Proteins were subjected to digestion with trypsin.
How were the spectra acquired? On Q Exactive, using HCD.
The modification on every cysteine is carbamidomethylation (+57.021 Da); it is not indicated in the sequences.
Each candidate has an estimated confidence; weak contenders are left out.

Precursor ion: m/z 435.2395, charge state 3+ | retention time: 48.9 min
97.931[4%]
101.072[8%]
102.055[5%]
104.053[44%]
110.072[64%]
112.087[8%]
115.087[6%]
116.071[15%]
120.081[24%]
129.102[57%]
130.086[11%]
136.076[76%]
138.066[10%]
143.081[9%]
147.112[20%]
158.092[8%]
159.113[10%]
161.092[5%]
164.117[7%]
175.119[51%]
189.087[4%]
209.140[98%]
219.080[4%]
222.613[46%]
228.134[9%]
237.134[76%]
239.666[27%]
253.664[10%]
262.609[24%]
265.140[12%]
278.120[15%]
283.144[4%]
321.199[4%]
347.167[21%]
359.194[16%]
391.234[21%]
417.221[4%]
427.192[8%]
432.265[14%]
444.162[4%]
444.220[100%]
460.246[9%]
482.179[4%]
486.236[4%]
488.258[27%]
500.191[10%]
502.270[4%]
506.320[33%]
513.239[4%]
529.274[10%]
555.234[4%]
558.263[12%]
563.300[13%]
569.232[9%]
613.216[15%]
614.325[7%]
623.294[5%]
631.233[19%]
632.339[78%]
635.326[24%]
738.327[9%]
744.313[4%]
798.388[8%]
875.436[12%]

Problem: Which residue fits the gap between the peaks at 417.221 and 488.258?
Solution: The distance between the peaks is 71.037, which fits the residue mass of alanine (A), 71.037.

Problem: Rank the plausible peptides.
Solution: VRLHYFANQR (99%)

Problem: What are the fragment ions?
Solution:
m/z 175.119: y1
m/z 417.221: y3
m/z 488.258: y4
m/z 635.326: y5
m/z 798.388: y6
m/z 506.320: b4
m/z 253.664: b4²⁺
m/z 158.092: y1-NH3
m/z 101.072: Imm-Q
m/z 110.072: Imm-H
m/z 112.087: Imm-R-NH3
m/z 120.081: Imm-F
m/z 136.076: Imm-Y